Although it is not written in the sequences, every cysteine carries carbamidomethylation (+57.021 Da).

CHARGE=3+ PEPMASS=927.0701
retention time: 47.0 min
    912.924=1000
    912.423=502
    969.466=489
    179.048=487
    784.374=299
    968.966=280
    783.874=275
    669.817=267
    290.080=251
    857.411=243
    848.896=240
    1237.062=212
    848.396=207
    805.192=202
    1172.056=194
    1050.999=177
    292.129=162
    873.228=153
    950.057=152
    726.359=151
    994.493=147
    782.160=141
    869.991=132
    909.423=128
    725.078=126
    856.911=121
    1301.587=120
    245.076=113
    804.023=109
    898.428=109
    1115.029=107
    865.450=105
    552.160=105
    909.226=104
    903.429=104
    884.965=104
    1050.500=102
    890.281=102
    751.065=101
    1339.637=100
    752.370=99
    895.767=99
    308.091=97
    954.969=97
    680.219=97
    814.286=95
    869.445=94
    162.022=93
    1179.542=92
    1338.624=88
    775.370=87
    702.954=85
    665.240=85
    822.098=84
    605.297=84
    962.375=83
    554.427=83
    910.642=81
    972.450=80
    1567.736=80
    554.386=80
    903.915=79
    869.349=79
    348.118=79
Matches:
1. TDRLEHLESQELDEQIYQEDEC, probability 99%
Molecular formula: C114H175N31O48S
Calculated mass: 2778.1926 Da
Explained intensity: 56%
Cleavages seen: 14 of 21
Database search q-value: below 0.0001
Species: Homo sapiens
Precursor neutral mass: 2778.188 Da
Peak assignments: 179.048: y1 | 290.080: y2-H2O | 308.091: y2 | 552.160: y4 | 605.297: b10++ | 669.817: b11++ | 680.219: y5 | 726.359: b12++ | 752.370: b6 | 783.874: b13++ | 784.374: b13++ iso1 | 848.396: b14++ | 848.896: b14++ iso1 | 865.450: b7 | 903.915: b15-NH3++ | 912.423: b15++ | 912.924: b15++ iso1 | 968.966: b16++ | 969.466: b16++ iso1 | 994.493: b8 | 1050.500: b17++ | 1050.999: b17++ iso1 | 1338.624: b11 | 1339.637: b11 iso1

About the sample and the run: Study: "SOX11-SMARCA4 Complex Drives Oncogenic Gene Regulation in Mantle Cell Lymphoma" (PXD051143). The sample was obtained from Homo sapiens. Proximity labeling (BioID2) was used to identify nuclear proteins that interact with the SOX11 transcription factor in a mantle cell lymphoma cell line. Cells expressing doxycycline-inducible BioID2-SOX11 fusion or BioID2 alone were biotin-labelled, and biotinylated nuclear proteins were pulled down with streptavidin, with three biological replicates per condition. The sample: strain: JVM2; material: nuclear protein extract; genotype: BioID2-SOX11 fusion; treatment: doxycycline 0.1 ug/mL and biotin 50 uM; time: 24 h; extract: streptavidin pull-down of biotinylated proteins. Cleaved with trypsin. Instrument: Orbitrap Fusion Lumos; fragmentation: HCD.